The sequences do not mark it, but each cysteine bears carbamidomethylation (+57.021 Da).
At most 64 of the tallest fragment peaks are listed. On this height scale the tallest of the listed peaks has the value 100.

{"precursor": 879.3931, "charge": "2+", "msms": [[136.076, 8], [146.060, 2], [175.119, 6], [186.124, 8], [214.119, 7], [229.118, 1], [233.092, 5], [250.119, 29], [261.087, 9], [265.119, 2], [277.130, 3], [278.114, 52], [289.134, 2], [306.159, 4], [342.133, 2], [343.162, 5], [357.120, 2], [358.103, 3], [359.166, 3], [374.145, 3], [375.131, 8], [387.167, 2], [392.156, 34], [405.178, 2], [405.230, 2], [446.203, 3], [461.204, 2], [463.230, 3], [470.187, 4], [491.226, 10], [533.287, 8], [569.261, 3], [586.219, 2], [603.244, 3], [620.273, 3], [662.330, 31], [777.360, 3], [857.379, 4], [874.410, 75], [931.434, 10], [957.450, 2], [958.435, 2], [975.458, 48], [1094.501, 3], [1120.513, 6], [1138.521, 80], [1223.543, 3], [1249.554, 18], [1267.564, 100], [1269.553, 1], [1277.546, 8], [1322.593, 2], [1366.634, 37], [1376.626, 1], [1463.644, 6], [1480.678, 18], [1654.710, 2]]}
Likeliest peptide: NYNVEYTPDEQVMR, near certain, 99%
Formula: C75H112N20O27S | Theoretical neutral mass: 1756.7726 Da | Precursor error: -0.6 ppm | Intensity explained: 91% | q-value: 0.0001 | Protein match: IST1 homolog (LOC113502319, A0A7E5WGZ8) | Neutral mass: 1756.772 Da | Residues whose order the peaks leave open: N1-Y2
What each peak is: 175.119 (y1), 306.159 (y2), 405.230 (y3), 533.287 (y4), 662.330 (y5), 777.360 (y6), 874.410 (y7), 975.458 (y8), 1138.521 (y9), 1267.564 (y10), 1366.634 (y11), 1480.678 (y12), 278.114 (b2), 392.156 (b3), 491.226 (b4), 620.273 (b5), 289.134 (y2-NH3), 857.379 (y7-NH3), 957.450 (y8-H2O), 958.435 (y8-NH3), 1120.513 (y9-H2O), 1249.554 (y10-H2O), 1463.644 (y12-NH3), 261.087 (b2-NH3), 374.145 (b3-H2O), 375.131 (b3-NH3), 603.244 (b5-NH3), 250.119 (a2), 463.230 (a4), 186.124 (internal NV-CO), 214.119 (internal NV), 229.118 (internal VE), 265.119 (internal YT), 343.162 (internal NVE), 470.187 (internal PDEQ), 569.261 (internal PDEQV), 136.076 (imm(Y))

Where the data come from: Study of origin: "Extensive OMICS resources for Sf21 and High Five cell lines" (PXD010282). The study's record names Spodoptera frugiperda and Trichoplusia ni. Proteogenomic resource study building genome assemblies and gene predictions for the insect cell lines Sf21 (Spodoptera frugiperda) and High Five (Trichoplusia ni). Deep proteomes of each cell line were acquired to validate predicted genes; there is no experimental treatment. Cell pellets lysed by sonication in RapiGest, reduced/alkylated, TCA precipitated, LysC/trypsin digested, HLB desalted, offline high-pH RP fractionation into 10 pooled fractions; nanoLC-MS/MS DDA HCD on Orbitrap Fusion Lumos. Sample conditions: strain: High Five; material: cells; extract: tryptic peptides, high pH reversed-phase prefractionated; method: MaxQuant Andromeda peak list, HCD FTMS. Proteins were proteolysed with trypsin. Peaks come from MaxQuant's processed lists, in which most multiply charged fragments are given as 1+.